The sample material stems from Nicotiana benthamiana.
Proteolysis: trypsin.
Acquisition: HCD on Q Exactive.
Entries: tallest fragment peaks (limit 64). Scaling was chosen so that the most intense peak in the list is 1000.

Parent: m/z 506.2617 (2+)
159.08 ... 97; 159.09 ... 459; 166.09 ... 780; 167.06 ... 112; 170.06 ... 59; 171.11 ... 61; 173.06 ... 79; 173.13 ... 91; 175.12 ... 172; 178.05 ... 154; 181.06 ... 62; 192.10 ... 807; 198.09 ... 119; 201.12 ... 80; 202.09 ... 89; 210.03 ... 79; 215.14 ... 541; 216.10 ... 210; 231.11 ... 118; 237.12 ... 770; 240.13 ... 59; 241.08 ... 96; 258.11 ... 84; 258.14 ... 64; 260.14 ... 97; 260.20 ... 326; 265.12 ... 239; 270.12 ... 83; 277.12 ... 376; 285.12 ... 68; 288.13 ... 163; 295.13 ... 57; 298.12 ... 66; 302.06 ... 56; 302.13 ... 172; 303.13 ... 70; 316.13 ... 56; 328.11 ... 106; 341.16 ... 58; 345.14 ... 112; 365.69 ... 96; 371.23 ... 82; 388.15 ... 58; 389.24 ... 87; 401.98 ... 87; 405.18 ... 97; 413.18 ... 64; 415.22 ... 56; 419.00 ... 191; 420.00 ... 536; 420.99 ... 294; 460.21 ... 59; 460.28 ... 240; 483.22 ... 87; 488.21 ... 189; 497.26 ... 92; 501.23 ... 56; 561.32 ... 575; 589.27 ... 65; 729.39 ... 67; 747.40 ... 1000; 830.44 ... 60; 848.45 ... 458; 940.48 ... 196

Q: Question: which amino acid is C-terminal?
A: Lysine (K).

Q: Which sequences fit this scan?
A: YTWTAEIK, probability 0.99

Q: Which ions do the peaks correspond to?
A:
260.20 → y2
389.24 → y3
460.28 → y4
561.32 → y5
747.40 → y6
848.45 → y7
265.12 → b2
371.23 → y3-H2O
729.39 → y6-H2O
365.69 → y6-NH3^2
830.44 → y7-H2O
237.12 → a2
497.26 → parent-H2O^2
302.13 → int(TAE)
415.22 → int(TAEI)
488.21 → int(WTAE)
159.09 → imm. W